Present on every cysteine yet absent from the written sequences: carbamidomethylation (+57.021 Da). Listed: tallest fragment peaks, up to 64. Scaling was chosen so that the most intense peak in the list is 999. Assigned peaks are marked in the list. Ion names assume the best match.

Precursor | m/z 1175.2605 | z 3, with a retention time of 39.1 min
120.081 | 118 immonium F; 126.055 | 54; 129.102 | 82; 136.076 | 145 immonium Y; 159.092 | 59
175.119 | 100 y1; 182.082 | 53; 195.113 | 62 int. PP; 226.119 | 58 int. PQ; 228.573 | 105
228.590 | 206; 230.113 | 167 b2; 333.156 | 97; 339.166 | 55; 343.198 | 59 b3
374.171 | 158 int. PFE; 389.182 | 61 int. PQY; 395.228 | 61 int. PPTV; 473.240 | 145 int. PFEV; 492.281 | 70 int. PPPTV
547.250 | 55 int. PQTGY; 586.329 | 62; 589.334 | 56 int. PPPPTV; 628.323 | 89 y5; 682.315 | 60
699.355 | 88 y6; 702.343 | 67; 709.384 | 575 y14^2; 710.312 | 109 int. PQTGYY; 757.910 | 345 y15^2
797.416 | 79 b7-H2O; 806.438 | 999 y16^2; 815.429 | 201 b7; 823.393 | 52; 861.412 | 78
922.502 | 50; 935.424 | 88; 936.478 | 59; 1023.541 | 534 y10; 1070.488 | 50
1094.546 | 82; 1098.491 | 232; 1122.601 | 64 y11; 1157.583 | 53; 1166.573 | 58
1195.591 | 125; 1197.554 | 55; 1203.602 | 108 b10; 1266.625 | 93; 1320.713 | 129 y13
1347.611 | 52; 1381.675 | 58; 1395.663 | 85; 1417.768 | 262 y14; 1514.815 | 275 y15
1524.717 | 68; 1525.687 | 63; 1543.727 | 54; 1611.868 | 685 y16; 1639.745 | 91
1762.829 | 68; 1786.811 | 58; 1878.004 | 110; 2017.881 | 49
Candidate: TQIPFEVPQYPQTGYYPPPPTVPAGVAPCVPR
Certainty: 90%
Theoretical neutral mass: 3522.7646 Da | Matched intensity: 68% | Cleavages seen: 13 of 31 | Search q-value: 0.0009 | Source protein: Roquin-2 (RC3H2, Q9HBD1) | Protein's organism: Homo sapiens | Residues whose order the peaks leave open: T1-Q2, P4-V7, P8-Y10, P11-Y16, P20-T21, P23-V26, P28-P31

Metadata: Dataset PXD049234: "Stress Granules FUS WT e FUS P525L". The material is from Homo sapiens. Recorded for this sample: material: stress granule immunoprecipitate; genotype: FUS wild type; treatment: anti-GFP pull-down (GFP-G3BP1); stress: sodium arsenite 0.5 mM. The protease used was trypsin. Spectra were recorded on Orbitrap Exploris 480 using HCD fragmentation.